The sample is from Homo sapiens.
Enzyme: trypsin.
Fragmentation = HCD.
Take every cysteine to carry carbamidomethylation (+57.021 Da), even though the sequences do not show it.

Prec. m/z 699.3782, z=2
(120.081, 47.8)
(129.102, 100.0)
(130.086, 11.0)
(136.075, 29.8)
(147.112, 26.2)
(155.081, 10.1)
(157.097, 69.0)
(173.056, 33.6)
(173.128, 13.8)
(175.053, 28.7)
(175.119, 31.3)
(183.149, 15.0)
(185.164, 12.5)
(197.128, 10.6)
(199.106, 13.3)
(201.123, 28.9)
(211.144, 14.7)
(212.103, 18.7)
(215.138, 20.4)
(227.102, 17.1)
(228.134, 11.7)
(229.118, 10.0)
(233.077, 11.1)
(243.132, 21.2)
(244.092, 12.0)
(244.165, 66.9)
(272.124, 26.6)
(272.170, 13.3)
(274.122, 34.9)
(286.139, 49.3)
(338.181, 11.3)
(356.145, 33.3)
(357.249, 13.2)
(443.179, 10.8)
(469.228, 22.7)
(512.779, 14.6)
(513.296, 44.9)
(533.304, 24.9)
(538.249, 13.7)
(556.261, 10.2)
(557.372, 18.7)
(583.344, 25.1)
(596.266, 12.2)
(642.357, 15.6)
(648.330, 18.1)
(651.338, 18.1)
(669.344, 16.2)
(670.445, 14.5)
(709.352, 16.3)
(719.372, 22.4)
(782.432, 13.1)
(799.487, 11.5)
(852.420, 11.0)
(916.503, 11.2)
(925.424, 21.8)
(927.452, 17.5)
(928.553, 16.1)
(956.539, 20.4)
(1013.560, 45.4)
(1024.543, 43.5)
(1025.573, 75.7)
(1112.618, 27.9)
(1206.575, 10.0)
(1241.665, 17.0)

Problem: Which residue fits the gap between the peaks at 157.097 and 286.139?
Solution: Delta = 129.042; match: glutamate (E) (residue mass 129.043).

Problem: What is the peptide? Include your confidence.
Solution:
1. [Carbamyl]-IESPEEISLLPK, 0.99

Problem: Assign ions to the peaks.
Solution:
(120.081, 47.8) unknown
(129.102, 100.0) a1
(130.086, 11.0) y1-NH3
(136.075, 29.8) unknown
(147.112, 26.2) y1
(155.081, 10.1) unknown
(157.097, 69.0) b1
(173.056, 33.6) unknown
(173.128, 13.8) unknown
(175.053, 28.7) unknown
(175.119, 31.3) unknown
(183.149, 15.0) unknown
(185.164, 12.5) unknown
(197.128, 10.6) unknown
(199.106, 13.3) unknown
(201.123, 28.9) unknown
(211.144, 14.7) unknown
(212.103, 18.7) unknown
(215.138, 20.4) unknown
(227.102, 17.1) unknown
(228.134, 11.7) unknown
(229.118, 10.0) unknown
(233.077, 11.1) unknown
(243.132, 21.2) unknown
(244.092, 12.0) unknown
(244.165, 66.9) y2
(272.124, 26.6) unknown
(272.170, 13.3) unknown
(274.122, 34.9) unknown
(286.139, 49.3) b2
(338.181, 11.3) unknown
(356.145, 33.3) internal PEE
(357.249, 13.2) y3
(443.179, 10.8) internal ESPE
(469.228, 22.7) internal PEEI
(512.779, 14.6) unknown
(513.296, 44.9) y9^2
(533.304, 24.9) unknown
(538.249, 13.7) unknown
(556.261, 10.2) internal PEEIS
(557.372, 18.7) y5
(583.344, 25.1) unknown
(596.266, 12.2) unknown
(642.357, 15.6) unknown
(648.330, 18.1) unknown
(651.338, 18.1) unknown
(669.344, 16.2) internal PEEISL
(670.445, 14.5) y6
(709.352, 16.3) unknown
(719.372, 22.4) unknown
(782.432, 13.1) unknown
(799.487, 11.5) y7
(852.420, 11.0) unknown
(916.503, 11.2) unknown
(925.424, 21.8) unknown
(927.452, 17.5) unknown
(928.553, 16.1) unknown
(956.539, 20.4) unknown
(1013.560, 45.4) unknown
(1024.543, 43.5) unknown
(1025.573, 75.7) y9
(1112.618, 27.9) y10
(1206.575, 10.0) unknown
(1241.665, 17.0) y11

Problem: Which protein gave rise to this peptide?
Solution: 5-formyltetrahydrofolate cyclo-ligase (MTHFS, P49914), residues 95 to 106.

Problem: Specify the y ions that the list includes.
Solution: y1, y2, y3, y5, y6, y7, y9, y10 and y11.

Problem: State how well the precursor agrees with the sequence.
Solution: The mass error is -2.2 ppm, as the calculated m/z is 699.3798.